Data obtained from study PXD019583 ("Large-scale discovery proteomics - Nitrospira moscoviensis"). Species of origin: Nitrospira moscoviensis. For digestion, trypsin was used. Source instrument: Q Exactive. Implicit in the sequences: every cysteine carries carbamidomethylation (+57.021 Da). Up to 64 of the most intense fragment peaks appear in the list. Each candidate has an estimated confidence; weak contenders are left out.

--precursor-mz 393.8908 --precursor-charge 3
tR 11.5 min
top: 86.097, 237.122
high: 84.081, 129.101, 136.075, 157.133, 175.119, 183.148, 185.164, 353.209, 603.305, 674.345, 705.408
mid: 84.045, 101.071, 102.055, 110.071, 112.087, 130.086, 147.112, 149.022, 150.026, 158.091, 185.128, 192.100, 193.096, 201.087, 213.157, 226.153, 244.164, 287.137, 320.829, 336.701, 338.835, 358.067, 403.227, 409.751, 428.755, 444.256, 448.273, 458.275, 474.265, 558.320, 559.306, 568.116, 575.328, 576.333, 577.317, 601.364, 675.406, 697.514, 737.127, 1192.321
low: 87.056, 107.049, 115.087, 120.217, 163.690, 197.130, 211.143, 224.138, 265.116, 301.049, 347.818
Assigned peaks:
* 84.08 = imm(K-17)
* 86.10 = imm(L/I)
* 110.07 = imm(H)
* 112.09 = imm(R-17)
* 129.10 = y1-18
* 130.09 = y1-17
* 136.08 = imm(Y)
* 147.11 = y1
* 226.15 = y2-18
* 237.12 = a2
* 244.16 = y2
* 265.12 = b2
* 353.21 = y6^2+
* 409.75 = y7^2+
* 458.28 = y8^2+
* 705.41 = y6
Best match: TYPIHRPAPK - confident, 99%
PTMs: none
Error: -4.6 ppm
Share of listed intensity explained: 47%
Observed mass: 1178.651 Da